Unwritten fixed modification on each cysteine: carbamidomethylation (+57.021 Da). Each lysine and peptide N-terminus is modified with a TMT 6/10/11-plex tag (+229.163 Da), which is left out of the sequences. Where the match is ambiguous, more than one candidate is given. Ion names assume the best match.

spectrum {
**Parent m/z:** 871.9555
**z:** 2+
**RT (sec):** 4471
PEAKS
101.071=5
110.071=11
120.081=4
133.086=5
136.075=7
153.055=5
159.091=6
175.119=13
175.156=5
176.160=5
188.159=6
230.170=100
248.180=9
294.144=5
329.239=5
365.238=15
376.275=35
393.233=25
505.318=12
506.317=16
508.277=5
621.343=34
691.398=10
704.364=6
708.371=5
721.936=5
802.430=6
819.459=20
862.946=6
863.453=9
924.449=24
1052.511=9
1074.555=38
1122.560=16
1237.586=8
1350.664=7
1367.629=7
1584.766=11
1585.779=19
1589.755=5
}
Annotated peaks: 230.170 -> tag ion; 376.275 -> y1; 621.343 -> b3; 393.233 -> b1; 924.449 -> b6; 819.459 -> y4; 1122.560 -> y7; 506.317 -> b2; 365.238 -> a1; 505.318 -> y2; 691.398 -> y3; 863.453 -> precursor-H2O^2 iso1; 1052.511 -> b7; 1237.586 -> y8; 1367.629 -> b9; 1350.664 -> y9; 136.075 -> imm Y; 159.091 -> imm W; 862.946 -> precursor-H2O^2; 802.430 -> y4-NH3; 708.371 -> b4; 101.071 -> imm Q
Proposed peptide: YLDSTDQWEK
P(correct): 99%
Calculated monoisotopic mass: 1741.8929 Da; Explained intensity: 70%; Termini: one end was not made by the enzyme; Residues whose order the peaks leave open: T5-D6

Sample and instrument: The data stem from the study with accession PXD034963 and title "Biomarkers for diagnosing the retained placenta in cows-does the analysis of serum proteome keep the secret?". Species of origin: Bos taurus. Recorded for this sample: material: serum; time: 12-24 h after calving; mixed groups: retained placenta and physiologic puerperium samples plus pooled internal standard. Digestion protease: trypsin. The instrument used was Q Exactive.